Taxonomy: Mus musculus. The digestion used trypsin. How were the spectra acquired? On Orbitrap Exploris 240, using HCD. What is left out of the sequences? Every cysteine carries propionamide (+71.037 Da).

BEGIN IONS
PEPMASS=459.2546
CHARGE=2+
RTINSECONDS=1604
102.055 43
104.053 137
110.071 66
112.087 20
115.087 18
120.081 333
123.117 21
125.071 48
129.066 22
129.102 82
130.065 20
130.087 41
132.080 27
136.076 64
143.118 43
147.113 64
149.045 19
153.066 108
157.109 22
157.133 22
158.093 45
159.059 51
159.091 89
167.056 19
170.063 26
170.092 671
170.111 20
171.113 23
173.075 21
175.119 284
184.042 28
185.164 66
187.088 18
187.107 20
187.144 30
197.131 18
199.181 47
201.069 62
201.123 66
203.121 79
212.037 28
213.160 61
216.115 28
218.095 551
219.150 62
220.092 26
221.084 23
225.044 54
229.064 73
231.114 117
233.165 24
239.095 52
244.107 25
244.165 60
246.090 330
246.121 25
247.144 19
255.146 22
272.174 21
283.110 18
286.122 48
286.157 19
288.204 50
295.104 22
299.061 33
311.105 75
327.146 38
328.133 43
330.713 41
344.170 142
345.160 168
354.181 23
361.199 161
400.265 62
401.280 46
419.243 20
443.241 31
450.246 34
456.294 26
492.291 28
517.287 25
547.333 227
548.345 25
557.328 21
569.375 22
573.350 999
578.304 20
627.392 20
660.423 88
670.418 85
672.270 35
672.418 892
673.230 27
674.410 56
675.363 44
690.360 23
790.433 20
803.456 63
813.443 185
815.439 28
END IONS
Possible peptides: {"NMVLVWR": 0.99}
Modified residues: none
Calculated mass: 916.4953 Da
Precursor error: -0.7 ppm
Share of listed intensity explained: 52%
Backbone bonds with an ion: 5 of 6
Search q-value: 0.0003
Protein: Platelet-derived growth factor C (Pdgfc, Q8CI19)
Location: 70-76
Taxon: Mus musculus
Measured neutral mass: 916.495 Da
Residues the ladder does not order: L4-V5
Peak identities: y1 (175.12); y2 (361.20); y4 (573.35); y5 (672.42); y6 (803.46); b2 (246.09); b3 (345.16); y1-H2O (157.11); y1-NH3 (158.09); y2-NH3 (344.17); y3-NH3 (443.24); b2-NH3 (229.06); b3-H2O (327.15); b3-NH3 (328.13); a2 (218.10); p-H2O^2 (450.25); internal VL-CO (185.16); internal MV-CO (203.12); internal VL (213.16); internal MV (231.11); internal VW (286.16); immonium M (104.05); immonium R-NH3 (112.09); immonium W (159.09)